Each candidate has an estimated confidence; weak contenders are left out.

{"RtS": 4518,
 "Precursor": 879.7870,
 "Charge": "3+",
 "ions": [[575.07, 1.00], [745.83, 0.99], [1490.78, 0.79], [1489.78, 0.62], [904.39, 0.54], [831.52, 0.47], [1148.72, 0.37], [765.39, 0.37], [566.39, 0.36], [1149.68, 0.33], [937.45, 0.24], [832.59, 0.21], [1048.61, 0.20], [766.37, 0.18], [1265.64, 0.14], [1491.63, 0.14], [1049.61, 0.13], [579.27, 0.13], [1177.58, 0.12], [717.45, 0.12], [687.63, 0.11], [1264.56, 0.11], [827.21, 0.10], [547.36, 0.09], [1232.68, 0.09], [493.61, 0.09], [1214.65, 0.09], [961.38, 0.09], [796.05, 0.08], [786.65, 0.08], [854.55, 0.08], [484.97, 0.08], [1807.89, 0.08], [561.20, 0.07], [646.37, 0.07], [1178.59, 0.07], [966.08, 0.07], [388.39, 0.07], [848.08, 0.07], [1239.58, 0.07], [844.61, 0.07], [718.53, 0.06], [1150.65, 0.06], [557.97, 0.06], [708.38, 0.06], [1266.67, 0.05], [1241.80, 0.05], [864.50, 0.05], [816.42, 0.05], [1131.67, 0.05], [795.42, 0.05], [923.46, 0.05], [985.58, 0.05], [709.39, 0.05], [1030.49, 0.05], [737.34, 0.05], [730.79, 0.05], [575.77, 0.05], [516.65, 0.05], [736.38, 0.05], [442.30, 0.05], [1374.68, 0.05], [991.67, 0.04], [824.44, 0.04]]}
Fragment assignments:
  493.61 b7++
  561.20 y4-H2O
  575.07 b8++
  579.27 y4
  687.63 b10++
  708.38 y5
  717.45 b4
  718.53 b4 isotope
  730.79 b11++
  736.38 y13-H2O++
  745.83 y13++
  765.39 y6
  766.37 y6 isotope
  786.65 b12-H2O++
  795.42 b12++
  827.21 y14++
  831.52 b5
  832.59 b5 isotope
  904.39 y16++
  937.45 b15++
  961.38 y17++
  985.58 b7
  991.67 y8
  1030.49 y9-H2O
  1048.61 y9
  1049.61 y9 isotope
  1131.67 b8-NH3
  1148.72 b8
  1149.68 b8 isotope
  1177.58 y10
  1178.59 y10 isotope
  1264.56 y11
  1374.68 y12-H2O
  1489.78 y13
Potential peptides:
1) GQVK(tmtpro)NPGYPQSEGLLGEC(cam)MIR | near certain
Mods: a TMTpro tag on K4 and carbamidomethylation on C18; Chemical formula: C107[13C]7H186N30[15N]2O35S2; Calculated mass: 2636.3375 Da; Error: +0.6 ppm; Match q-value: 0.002; Protein match: Endophilin-A2 (SH3GL1, Q99961); Position in protein: 79-99; Protein's organism: Homo sapiens; Precursor neutral mass: 2636.339 Da; Order not fixed by the main ion series: G1-K4, P6-G7, P9-Q10, C18-R21

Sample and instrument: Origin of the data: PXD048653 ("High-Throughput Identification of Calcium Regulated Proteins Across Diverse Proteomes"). Organism(s): Homo sapiens. Conditions of this sample: strain: HEK293T; material: cell lysate, soluble fraction after heating; treatment: thermal gradient 42-62 °C (PISA); fraction: 2. The protease used was trypsin. MS2 spectra: CID, acquired on Orbitrap Eclipse. Expect fragment mass errors of up to 0.5 m/z.